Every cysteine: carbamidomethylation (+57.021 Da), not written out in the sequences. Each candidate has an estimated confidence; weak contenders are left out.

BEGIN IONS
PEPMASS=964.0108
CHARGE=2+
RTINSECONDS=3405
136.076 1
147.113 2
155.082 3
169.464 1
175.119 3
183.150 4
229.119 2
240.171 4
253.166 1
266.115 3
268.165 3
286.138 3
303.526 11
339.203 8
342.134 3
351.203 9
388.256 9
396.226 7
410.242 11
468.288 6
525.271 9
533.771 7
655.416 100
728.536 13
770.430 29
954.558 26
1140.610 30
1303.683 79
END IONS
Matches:
  VEGPIQYDAAIDPAVAAVK, almost certain
PTMs: none
Elemental formula: C87H139N21O28
Monoisotopic mass: 1926.0098 Da
Mass error: -1.5 ppm
Share of listed intensity explained: 78%
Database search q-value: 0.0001
Protein match: Phosphate acetyltransferase (CHLRE_17g699000v5, A0A2K3CNT9)
Organism: Chlamydomonas reinhardtii
Observed mass: 1926.007 Da
Order not shown by the fragments: V1-E2, P4-Q6, D8-A9, A10-I11, P13-V15, A16-V18
Identified fragments: {"y1 +K": 147.113, "y4 +AAV": 388.256, "y7 +PAV": 655.416, "y8 +D": 770.430, "y10 +AI": 954.558, "y12 +DA": 1140.610, "y13 +Y": 1303.683, "b2 +VE": 229.119, "b3 +G": 286.138, "internal GP": 155.082, "internal GPI": 268.165, "internal PIQ": 339.203, "internal GPIQ": 396.226, "imm(Y)": 136.076}

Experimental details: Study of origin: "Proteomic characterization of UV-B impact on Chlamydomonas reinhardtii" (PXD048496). The origin of the sample is Chlamydomonas reinhardtii. Sample conditions: material: cells, membrane-enriched pellet; treatment: control (UV-B blocked); time: 16 h; medium: High Salt Medium. Proteolysis: trypsin. MS/MS acquired on Q Exactive HF.